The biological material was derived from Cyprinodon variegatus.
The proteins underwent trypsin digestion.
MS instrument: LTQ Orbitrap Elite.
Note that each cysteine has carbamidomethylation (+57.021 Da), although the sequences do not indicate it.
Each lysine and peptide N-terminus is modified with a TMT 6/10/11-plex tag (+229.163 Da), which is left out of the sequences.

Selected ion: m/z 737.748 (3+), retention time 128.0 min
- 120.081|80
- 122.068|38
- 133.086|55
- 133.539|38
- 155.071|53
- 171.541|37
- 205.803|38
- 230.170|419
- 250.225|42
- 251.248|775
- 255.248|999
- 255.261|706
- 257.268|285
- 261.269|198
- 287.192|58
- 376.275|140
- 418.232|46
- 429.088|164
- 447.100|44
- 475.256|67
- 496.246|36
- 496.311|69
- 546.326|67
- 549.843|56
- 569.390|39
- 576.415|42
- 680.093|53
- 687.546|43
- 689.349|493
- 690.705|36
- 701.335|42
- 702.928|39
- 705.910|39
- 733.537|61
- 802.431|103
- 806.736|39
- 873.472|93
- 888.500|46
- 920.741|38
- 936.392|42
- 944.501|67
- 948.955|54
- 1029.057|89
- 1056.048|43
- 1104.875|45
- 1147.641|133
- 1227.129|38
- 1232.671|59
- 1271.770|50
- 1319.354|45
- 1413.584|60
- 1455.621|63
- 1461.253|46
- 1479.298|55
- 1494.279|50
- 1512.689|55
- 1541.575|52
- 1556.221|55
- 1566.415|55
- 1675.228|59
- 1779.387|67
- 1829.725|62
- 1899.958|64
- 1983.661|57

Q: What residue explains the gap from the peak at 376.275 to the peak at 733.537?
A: The separation is 357.262, consistent with lysine (K) with a TMT 6/10/11-plex tag at residue mass 357.258.

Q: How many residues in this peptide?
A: Number of residues: 14.

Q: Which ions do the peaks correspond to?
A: y1 +K (376.275), y2 +K (733.537), y4²⁺ +EE (496.311), b1 +G (287.192), b2 +M (418.232), b3 +G (475.256), b5 +VD (689.349), b6 +L (802.431), b7 +A (873.472), b8 +A (944.501), y12-H2O²⁺ (888.500), F immonium (120.081), cleaved tag (230.170)

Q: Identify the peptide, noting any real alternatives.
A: GMGVDLAAFEEEKK - 0.99

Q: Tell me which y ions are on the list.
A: y1, y2 and y4.

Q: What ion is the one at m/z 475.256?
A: The identity of the m/z 475.256 peak is b3: the first 3 residues (GMG), charge 1+.

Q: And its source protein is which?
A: Alanine--tRNA ligase (AARS, A0A3Q2FR60), residues 282 to 295.